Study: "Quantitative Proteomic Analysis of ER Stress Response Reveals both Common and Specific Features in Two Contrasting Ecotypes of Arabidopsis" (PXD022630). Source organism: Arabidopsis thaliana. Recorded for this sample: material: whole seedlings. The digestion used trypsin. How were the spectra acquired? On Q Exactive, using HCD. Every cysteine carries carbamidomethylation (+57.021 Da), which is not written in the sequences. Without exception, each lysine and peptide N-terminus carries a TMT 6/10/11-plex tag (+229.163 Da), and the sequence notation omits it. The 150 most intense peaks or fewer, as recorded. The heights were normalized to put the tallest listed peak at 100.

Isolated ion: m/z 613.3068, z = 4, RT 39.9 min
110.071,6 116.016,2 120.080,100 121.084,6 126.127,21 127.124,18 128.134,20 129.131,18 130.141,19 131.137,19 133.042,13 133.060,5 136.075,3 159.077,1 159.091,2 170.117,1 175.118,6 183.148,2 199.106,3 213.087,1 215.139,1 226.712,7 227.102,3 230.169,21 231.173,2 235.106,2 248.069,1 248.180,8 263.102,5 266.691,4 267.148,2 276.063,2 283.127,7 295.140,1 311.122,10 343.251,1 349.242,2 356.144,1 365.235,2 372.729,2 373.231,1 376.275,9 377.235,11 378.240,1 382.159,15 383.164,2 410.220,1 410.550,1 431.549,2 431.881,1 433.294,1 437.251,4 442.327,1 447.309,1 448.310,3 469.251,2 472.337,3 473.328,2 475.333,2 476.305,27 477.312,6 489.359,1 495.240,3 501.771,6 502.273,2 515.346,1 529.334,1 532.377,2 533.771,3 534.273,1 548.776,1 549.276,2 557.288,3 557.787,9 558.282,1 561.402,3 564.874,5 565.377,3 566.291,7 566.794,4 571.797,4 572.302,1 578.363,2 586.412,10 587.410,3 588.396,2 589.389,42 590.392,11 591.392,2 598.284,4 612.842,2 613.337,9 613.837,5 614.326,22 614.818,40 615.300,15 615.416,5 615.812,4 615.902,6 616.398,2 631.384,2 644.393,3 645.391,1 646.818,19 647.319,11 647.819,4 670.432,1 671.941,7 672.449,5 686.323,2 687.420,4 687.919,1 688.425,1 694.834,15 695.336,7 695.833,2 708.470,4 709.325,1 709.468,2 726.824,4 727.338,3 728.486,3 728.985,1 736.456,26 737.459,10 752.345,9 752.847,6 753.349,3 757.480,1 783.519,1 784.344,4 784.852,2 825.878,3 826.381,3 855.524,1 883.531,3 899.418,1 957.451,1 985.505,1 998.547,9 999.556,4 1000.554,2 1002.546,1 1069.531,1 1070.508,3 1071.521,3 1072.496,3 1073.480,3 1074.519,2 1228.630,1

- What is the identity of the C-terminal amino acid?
  It is arginine (R).

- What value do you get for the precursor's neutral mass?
  Taking the proton mass 1.00728 off the m/z and then multiplying by 4 gives 2449.198 Da.

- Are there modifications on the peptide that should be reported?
  Yes - oxidation on M12.

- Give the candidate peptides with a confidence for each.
  FVLFFDCPEEEM(ox)EKR (confident)

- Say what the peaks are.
  120.08 → imm(F)
589.39 → b3
614.82 → y8-64^2
476.31 → b2
736.46 → b4
230.17 → intact tag
126.13 → reporter
128.13 → reporter
131.14 → reporter
130.14 → reporter
646.82 → y8^2
127.12 → reporter
129.13 → reporter
133.04 → imm(C(cam))
377.24 → b1
590.39 → b3 13C
647.32 → y8^2 13C
737.46 → b4 13C
752.35 → y10-64^2
998.55 → b6
752.85 → y10-64^2 13C
121.08 → imm(F) 13C
175.12 → y1
477.31 → b2 13C
501.77 → y6-64^2
263.10 → internal FD
266.69 → y2^2
784.34 → y10^2
708.47 → a4
437.25 → y5-64^2
647.82 → y8^2 13C2
999.56 → b6 13C
644.39 → y3-17
448.31 → a2
227.10 → internal PE
883.53 → b5
533.77 → y6^2
199.11 → internal PE-28
753.35 → y10-64^2 13C2
784.85 → y10^2 13C
349.24 → a1
267.15 → internal FF-28
431.55 → y8^3
502.27 → y6-64^2 13C
591.39 → b3 13C2
532.38 → y2
235.11 → internal FD-28
231.17 → intact tag 13C
276.06 → internal DC
469.25 → y5^2
709.47 → a4 13C
1000.55 → b6 13C2
1228.63 → y8-64
645.39 → y3-17 13C
378.24 → b1 13C
515.35 → y2-17
431.88 → y8^3 13C
534.27 → y6^2 13C
356.14 → internal PEE
295.14 → internal FF
855.52 → a5
1002.55 → y6-64
248.07 → internal DC-28

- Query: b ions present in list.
  b1, b2, b3, b4, b5 and b6.

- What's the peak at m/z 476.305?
  The ion b2 accounts for m/z 476.305: the first 2 residues (FV), charge 1+.

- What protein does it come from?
  UMP-CMP kinase 3 (UMK3, O04905), residues 119 to 133; the same sequence is also encoded elsewhere (other genes: 3).